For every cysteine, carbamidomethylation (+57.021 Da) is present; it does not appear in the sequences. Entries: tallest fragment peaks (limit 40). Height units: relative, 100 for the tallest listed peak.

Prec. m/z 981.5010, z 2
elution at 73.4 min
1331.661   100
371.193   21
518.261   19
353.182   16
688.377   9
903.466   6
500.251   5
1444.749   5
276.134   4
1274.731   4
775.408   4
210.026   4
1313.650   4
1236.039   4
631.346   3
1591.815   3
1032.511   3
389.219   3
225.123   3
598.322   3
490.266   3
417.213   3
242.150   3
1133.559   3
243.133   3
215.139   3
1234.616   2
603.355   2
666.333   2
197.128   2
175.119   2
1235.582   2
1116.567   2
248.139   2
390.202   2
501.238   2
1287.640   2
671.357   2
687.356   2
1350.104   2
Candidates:
1. EIQFIPTTEGASPPFTAR [99%]
Modifications: none | Monoisotopic mass: 1960.9894 Da | Bond coverage: 12 of 17 | Source protein: Tenascin-X (TNXB, P22105) | Residues: 780-797 | Protein's organism: Homo sapiens | Measured neutral mass: 1960.987 Da
Annotated peaks:
ion	m/z
y1	175.12
a2	215.14
b2-H2O	225.12
int(IQ)	242.15
b2	243.13
int(QF-CO)	248.14
int(QF)	276.13
b3-H2O	353.18
b3	371.19
int(IQF)	389.22
int(PFTA)	417.21
a4	490.27
b4-H2O	500.25
b4-NH3	501.24
b4	518.26
a5	603.36
b5	631.35
y13(2+)	666.33
y6-NH3	671.36
y6	688.38
y7	775.41
y9	903.47
y10	1032.51
b10	1116.57
y11	1133.56
y12	1234.62
y13-H2O	1313.65
y13	1331.66
y14	1444.75
y15	1591.82

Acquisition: The sample was obtained from Homo sapiens. The sample: material: lung tissue; clinical group: lung adenocarcinoma tumor; method: nanoLC-MS/MS, Q Exactive Plus, data-dependent, label-free. Fragmentation | HCD.